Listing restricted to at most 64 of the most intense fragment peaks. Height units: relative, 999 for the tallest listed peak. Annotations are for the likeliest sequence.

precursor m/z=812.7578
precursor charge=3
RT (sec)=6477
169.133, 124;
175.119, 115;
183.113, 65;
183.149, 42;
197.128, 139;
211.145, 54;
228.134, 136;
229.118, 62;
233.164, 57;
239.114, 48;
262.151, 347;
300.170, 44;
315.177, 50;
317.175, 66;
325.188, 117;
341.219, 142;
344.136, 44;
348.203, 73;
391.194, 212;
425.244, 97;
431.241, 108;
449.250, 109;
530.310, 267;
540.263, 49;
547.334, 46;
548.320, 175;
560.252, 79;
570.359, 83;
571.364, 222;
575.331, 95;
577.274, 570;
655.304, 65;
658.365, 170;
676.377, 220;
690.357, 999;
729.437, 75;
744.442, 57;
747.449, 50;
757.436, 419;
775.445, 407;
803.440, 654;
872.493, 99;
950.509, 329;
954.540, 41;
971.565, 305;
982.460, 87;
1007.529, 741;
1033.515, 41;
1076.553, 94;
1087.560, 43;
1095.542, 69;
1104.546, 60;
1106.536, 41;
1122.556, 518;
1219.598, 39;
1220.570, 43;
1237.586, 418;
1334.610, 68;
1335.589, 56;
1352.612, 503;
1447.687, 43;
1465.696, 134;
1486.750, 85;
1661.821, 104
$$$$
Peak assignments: internal VP-CO (169.133), y1 (175.119), internal PL-CO (183.149), internal VP (197.128), internal PL (211.145), b2 (228.134), internal ID (229.118), internal HT (239.114), y2 (262.151), internal LW (300.170), b3 (325.188), internal PLH (348.203), y3 (391.194), internal PLHT (449.250), internal PVIDD (540.263), a5 (547.334), internal PLHTV (548.320), b5 (575.331), y4 (577.274), b6-H2O (658.365), b6 (676.377), y5 (690.357), a7 (747.449), b7-H2O (757.436), b7 (775.445), y6 (803.440), b8 (872.493), y7 (950.509), b9-NH3 (954.540), b9 (971.565), y8 (1007.529), y9-H2O (1104.546), y9 (1122.556), y10 (1237.586), y11-H2O (1334.610), y11-NH3 (1335.589), y11 (1352.612), y12-H2O (1447.687), y12 (1465.696), b14 (1486.750), y14 (1661.821)
Peptide call: LNPLHTVPVIDDN[Deamidated]GFILWESR, probability 0.99
Precursor error: +1.3 ppm; Intensity explained: 82%; Bond coverage: 18 of 20; Precursor neutral mass: 2435.252 Da

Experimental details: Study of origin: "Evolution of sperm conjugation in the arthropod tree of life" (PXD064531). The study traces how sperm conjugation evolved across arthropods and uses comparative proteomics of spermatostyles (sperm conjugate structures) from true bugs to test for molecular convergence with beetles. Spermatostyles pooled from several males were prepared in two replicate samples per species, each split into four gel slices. Protein cleavage by trypsin. Run on Orbitrap Fusion Lumos.